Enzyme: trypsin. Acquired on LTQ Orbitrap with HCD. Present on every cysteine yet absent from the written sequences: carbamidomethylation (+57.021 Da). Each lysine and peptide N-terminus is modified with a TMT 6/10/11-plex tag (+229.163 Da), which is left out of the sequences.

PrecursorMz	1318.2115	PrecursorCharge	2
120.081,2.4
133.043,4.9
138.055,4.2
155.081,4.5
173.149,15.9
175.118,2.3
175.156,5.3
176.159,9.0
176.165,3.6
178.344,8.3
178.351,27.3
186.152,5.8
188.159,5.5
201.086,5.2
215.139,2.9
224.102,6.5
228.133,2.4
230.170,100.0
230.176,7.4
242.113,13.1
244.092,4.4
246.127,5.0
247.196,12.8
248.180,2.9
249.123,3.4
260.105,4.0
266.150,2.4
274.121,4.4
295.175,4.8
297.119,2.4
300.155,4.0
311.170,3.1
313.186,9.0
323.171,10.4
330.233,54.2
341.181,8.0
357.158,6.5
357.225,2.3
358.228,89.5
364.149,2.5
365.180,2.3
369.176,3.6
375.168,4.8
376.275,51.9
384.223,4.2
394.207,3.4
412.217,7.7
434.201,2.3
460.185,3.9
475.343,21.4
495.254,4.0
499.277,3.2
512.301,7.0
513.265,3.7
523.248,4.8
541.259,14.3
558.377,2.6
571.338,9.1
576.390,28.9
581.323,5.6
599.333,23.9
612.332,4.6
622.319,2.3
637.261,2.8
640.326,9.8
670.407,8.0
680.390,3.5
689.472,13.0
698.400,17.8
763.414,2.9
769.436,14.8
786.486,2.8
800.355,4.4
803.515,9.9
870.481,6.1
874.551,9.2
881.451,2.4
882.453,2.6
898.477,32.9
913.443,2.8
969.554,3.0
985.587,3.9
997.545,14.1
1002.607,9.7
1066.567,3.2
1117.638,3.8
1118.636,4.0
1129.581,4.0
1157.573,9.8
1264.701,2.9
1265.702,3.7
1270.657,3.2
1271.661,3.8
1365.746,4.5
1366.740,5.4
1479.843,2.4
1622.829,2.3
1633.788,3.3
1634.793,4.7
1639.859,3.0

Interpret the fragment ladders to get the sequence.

The precursor sits at m/z 1318.2115 with charge 2+, so the neutral mass is 2634.408 Da.

y ladder as read from the C-terminus, with water plus a proton (19.018) as the base:
y1 376.275: +357.257 = K(+229.16)
y2 475.343: +99.068 = V
y3 576.390: +101.047 = T
y4 689.472: +113.082 = L/I
y5 803.515: +114.043 = N
y6 874.551: +71.036 = A
y7 1002.607: +128.056 = Q
y8 1117.638: +115.031 = D
y9 1264.701: +147.063 = F
y10 1365.746: +101.045 = T
From: last y ion; to: whole peptide (MH+); difference: 1269.67 = unidentified residues

b ladder, read from the N-terminal end, beginning with a proton (1.007):
b1 358.228: +357.221 = Q with the terminal +229.16
b3 512.301: +154.073 = a gap that fits G + P (order open)
b4 599.333: +87.032 = S
b5 698.400: +99.067 = V
b6 769.436: +71.036 = A
b7 898.477: +129.041 = E
b8 997.545: +99.068 = V
b9 1157.573: +160.028 = C(+57.02)
b10 1270.657: +113.084 = L/I
b? 1633.788: +363.131 = unidentified residues

Sequence with mass gaps: Q{154.073}SVAEVCLTFDQANLTVK. Read L as L or I.

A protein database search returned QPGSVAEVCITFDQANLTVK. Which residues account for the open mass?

PG accounts for the 154.073 gap (calc. 154.074).
Total: 2634.409 Da calculated, 2634.408 Da from the precursor.

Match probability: 99%
Ion assignments:
120.081 → immonium F
133.043 → immonium C(cam)
155.081 → int. PG
201.086 → int. AE
215.139 → int. IT
224.102 → int. PGS-H2O
228.133 → int. NL
230.170 → whole tag
242.113 → int. PGS
244.092 → int. DQ
246.127 → int. CI-CO
249.123 → int. TF
260.105 → int. VC
274.121 → int. CI
300.155 → int. VAE
330.233 → a1
341.181 → int. PGSV
357.158 → int. CIT-H2O
358.228 → b1
364.149 → int. TFD
375.168 → int. CIT
376.275 → y1
412.217 → int. PGSVA
460.185 → int. AEVC
475.343 → y2
512.301 → b3
541.259 → int. PGSVAE
558.377 → y3-H2O
571.338 → a4
576.390 → y3
581.323 → b4-H2O
599.333 → b4
670.407 → a5
680.390 → b5-H2O
689.472 → y4
698.400 → b5
769.436 → b6
786.486 → y5-NH3
803.515 → y5
870.481 → a7
874.551 → y6
881.451 → b7-NH3
882.453 → b7-NH3 iso1
898.477 → b7
969.554 → a8
985.587 → y7-NH3
997.545 → b8
1002.607 → y7
1117.638 → y8
1118.636 → y8 iso1
1129.581 → a9
1157.573 → b9
1264.701 → y9
1265.702 → y9 iso1
1270.657 → b10
1271.661 → b10 iso1
1365.746 → y10
1366.740 → y10 iso1
1633.788 → b13
1634.793 → b13 iso1